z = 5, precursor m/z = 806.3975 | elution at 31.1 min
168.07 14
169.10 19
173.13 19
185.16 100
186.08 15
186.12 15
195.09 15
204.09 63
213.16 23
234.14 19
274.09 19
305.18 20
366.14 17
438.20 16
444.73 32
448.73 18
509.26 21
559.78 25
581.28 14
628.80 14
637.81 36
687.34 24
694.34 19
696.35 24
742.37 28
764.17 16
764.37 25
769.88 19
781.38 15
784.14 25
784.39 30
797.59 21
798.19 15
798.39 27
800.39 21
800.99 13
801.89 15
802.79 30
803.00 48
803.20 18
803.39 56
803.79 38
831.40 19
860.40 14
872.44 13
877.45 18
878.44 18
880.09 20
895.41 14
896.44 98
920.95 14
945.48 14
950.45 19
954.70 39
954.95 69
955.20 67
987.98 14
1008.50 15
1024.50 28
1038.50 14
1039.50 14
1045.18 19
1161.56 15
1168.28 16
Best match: LVSNHSLHETSSVFVDSLTK[Carbamidomethyl]ATC[Carbamidomethyl]APQHGAPGPGPADASK (40%); else other (60%)
Fragment annotation: {"185.16": "a(2)", "896.44": "y(10)", "803.39": "p-H2O^5 3rd isotope", "803.00": "p-H2O^5 isotope", "637.81": "b(12)-H2O++", "444.73": "b(8)++", "802.79": "p-H2O^5", "742.37": "y(8)", "1024.50": "y(12)", "559.78": "b(10)++", "696.35": "b(13)++", "687.34": "b(13)-H2O++", "213.16": "b(2)", "509.26": "b(9)++", "305.18": "y(3)", "169.10": "internal-AP", "769.88": "b(14)++", "950.45": "y(11)-NH3", "234.14": "y(2)", "803.20": "p-H2O^5 2nd isotope", "448.73": "y(10)++", "878.44": "y(10)-H2O", "438.20": "internal-PGPAD", "195.09": "internal-HG", "781.38": "y(9)-H2O", "1161.56": "y(13)", "895.41": "y(19)++", "581.28": "y(13)++", "1038.50": "y(21)++", "987.98": "y(20)++"}

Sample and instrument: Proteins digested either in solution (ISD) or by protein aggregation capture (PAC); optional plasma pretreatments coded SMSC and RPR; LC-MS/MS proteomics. Proteins were subjected to digestion with trypsin. Precursor fragmentation: HCD.